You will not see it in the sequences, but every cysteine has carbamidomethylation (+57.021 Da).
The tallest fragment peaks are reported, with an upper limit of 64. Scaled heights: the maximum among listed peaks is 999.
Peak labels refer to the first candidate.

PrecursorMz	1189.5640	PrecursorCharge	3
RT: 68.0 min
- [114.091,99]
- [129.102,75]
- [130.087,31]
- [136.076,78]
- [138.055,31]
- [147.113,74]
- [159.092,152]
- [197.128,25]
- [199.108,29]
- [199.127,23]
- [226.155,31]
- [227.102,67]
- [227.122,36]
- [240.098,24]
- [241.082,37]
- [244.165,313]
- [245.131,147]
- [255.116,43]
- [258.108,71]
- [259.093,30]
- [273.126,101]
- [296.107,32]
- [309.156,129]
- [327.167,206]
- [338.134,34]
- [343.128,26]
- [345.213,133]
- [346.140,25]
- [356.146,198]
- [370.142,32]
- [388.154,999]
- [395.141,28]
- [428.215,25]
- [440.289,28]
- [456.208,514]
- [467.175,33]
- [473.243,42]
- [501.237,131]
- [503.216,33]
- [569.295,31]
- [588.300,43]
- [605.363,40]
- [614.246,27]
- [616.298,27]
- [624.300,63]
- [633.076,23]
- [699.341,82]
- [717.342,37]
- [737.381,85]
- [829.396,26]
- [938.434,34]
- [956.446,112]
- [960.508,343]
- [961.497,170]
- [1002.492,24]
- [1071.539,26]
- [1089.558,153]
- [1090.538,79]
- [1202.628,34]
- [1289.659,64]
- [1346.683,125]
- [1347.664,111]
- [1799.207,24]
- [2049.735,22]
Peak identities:
a1+	114.091
y1-H2O+	129.102
y1-NH3+	130.087
immonium Y	136.076
y1+	147.113
immonium W	159.092
int PT	199.108
y2-H2O+	226.155
int EP	227.102
int QE-H2O	240.098
int EE-H2O	241.082
y2+	244.165
a2+	245.131
b2-H2O+	255.116
int QE	258.108
int EE	259.093
b2+	273.126
int PTQ-H2O	309.156
int PTQ	327.167
int EPE-H2O	338.134
y3+	345.213
int EPE	356.146
b3-H2O+	370.142
b3+	388.154
int CYA	395.141
y4-H2O+	440.289
int PTQE	456.208
a4+	473.243
b4+	501.237
int PEEF	503.216
y5+	605.363
int PEEFL	616.298
int PTQEPA	624.300
b6+	699.341
int PEEFLT	717.342
b8-H2O+	938.434
b8+	956.446
y8+	960.508
y9-H2O+	1071.539
y9+	1089.558
y10+	1202.628
y11+	1289.659
y12+	1346.683
Assignment: [+42.0106]-VMDLPTQEPALGTTCYASGWGSIEPEEFLTPK
ID confidence: highly likely
Molecular formula: C159H240N36O53S2; Calculated monoisotopic mass: 3565.6633 Da; Precursor mass error: +1.9 ppm; Matched intensity: 85%; Species: Homo sapiens; Neutral mass: 3565.670 Da; Order not fixed by the main ion series: V1-M2, P5-T6, Q7-E8, P9-W20, P25-E27, F28-L29

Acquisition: The sample analysed here came from Homo sapiens. Sample details: material: ejaculated spermatozoa. Cleaved with trypsin. The peptide ions were fragmented by HCD.